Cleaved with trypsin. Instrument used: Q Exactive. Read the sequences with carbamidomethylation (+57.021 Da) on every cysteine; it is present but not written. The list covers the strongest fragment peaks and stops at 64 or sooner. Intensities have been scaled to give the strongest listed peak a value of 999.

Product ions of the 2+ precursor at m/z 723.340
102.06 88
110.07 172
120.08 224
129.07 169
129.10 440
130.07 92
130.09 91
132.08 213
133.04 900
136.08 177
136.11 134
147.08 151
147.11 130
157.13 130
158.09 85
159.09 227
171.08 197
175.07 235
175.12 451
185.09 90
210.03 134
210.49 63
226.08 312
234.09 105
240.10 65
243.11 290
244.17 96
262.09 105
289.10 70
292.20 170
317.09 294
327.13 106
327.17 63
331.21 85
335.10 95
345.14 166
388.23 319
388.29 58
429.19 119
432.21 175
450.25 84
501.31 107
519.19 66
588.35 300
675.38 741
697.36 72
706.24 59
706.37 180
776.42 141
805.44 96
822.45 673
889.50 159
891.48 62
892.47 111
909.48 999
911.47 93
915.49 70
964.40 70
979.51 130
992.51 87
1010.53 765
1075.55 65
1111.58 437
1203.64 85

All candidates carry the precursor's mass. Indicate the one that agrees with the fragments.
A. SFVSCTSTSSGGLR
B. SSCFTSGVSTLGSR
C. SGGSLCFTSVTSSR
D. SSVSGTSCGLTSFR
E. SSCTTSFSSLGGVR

E; SSCTTSFSSLGGVR.

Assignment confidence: firm
Assignments: imm(F) (120.08), imm(C(cam)) (133.04), a2+ (147.08), y1-NH3+ (158.09), b2+ (175.07), y1+ (175.12), int CT-CO (234.09), int CT (262.09), b3-H2O+ (317.09), y3+ (331.21), b3+ (335.10), y4+ (388.23), y5+ (501.31), b5-H2O+ (519.19), y6+ (588.35), y7+ (675.38), y8+ (822.45), y9+ (909.48), y10-H2O+ (992.51), y10+ (1010.53), y11+ (1111.58)